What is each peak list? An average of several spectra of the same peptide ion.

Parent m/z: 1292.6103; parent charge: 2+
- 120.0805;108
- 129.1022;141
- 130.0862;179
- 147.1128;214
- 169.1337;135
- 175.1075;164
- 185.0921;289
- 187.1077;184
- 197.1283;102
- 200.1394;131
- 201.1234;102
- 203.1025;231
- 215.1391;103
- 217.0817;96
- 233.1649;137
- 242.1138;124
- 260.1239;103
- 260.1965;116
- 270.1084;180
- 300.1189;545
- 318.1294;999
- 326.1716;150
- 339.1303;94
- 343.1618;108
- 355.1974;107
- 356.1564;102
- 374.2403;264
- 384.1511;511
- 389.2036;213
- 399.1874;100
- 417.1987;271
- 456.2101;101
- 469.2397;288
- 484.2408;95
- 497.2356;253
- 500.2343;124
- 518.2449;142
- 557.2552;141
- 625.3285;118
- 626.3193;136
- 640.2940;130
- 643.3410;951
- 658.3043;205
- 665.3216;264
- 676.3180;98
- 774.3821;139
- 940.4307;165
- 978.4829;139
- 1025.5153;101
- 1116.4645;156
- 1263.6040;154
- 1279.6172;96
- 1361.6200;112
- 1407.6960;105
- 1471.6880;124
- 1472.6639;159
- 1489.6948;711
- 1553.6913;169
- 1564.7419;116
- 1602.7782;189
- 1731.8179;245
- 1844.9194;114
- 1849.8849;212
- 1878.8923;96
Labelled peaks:
ion	m/z
y1	147.1128
y2	260.1965
y3	374.2403
y6	643.3410
y7	774.3821
y14	1553.6913
b2	203.1025
b3	318.1294
b4	417.1987
b5	518.2449
b7	676.3180
b15	1564.7419
y1-H2O	129.1022
y1-NH3	130.0862
y6-H2O	625.3285
y6-NH3	626.3193
y14-CH4SO	1489.6948
y15-CH4SO	1602.7782
y16-CH4SO	1731.8179
y17-CH4SO	1844.9194
b2-H2O	185.0921
b3-H2O	300.1189
b4-H2O	399.1874
b5-H2O	500.2343
b6-H2O	557.2552
b7-H2O	658.3043
a2	175.1075
a4	389.2036
internal TI-H2O	197.1283
internal VT	201.1234
internal TI	215.1391
internal TD	217.0817
internal TGT-H2O	242.1138
internal TGT	260.1239
internal PGD	270.1084
internal DNI	343.1618
internal PGDN	384.1511
internal PGDNI	497.2356
Assignment: TTDVTGTIELPEGVEM(+15.99)VMPGDNIK + a sodium ion in place of a proton (+21.982 Da) (site open) - very strong

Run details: The sample was taken from Escherichia coli. The spectra were recorded with HCD fragmentation.